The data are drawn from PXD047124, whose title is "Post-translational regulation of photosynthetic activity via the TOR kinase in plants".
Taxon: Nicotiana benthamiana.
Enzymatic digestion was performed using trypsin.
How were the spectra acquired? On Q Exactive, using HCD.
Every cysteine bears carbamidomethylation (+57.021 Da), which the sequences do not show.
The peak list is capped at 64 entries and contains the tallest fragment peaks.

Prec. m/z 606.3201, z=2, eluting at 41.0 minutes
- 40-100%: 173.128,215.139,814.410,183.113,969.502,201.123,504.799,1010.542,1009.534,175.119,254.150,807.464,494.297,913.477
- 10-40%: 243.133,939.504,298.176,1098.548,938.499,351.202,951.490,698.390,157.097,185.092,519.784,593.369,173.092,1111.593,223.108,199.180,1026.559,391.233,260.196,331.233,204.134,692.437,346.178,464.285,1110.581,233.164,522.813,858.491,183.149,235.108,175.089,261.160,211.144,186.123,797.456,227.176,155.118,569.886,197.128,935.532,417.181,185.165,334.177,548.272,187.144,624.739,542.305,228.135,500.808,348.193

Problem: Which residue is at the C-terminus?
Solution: Lysine (K).

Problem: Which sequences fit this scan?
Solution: LEGDVSFLFGK [confident, 99%]

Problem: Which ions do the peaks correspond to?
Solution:
204.134: y2
351.202: y3
464.285: y4
698.390: y6
797.456: y7
969.502: y9
1098.548: y10
243.133: b2
186.123: y2-H2O
334.177: y3-NH3
951.490: y9-H2O
215.139: a2
348.193: internal SFL

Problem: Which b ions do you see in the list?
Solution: b2.